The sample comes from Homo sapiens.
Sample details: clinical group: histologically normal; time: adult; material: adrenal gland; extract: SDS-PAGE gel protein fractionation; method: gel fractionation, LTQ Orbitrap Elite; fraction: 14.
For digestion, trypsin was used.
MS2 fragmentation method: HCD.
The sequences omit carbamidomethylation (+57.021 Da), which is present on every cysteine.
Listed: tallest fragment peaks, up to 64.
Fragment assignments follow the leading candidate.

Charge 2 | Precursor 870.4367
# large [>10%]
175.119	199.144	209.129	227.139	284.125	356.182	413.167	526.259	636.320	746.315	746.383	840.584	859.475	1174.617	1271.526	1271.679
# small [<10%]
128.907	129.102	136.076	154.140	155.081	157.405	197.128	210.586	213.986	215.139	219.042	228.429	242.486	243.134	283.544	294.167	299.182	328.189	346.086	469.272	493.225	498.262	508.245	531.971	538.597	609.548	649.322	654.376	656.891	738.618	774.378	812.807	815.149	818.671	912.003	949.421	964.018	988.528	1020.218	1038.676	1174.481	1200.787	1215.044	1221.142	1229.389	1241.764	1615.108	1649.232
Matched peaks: 175.119: y1 +R, 227.139: b2 +[Acetyl]-AL, 356.182: b3 +E, 469.272: b4 +I, 209.129: b2-18, 199.144: a2, 328.189: a3, 284.125: internal PGE, 413.167: internal PGEE
Shortlist:
- [Acetyl]-ALEIPGEELPGVCSAR (prob. 0.90)
Theoretical neutral mass: 1738.8560 Da
Precursor mass error: +1.6 ppm
Cleavages seen: 4 of 15
Species: Homo sapiens
Precursor neutral mass: 1738.859 Da
Stretches of unproven order: A1-L2, P5-A15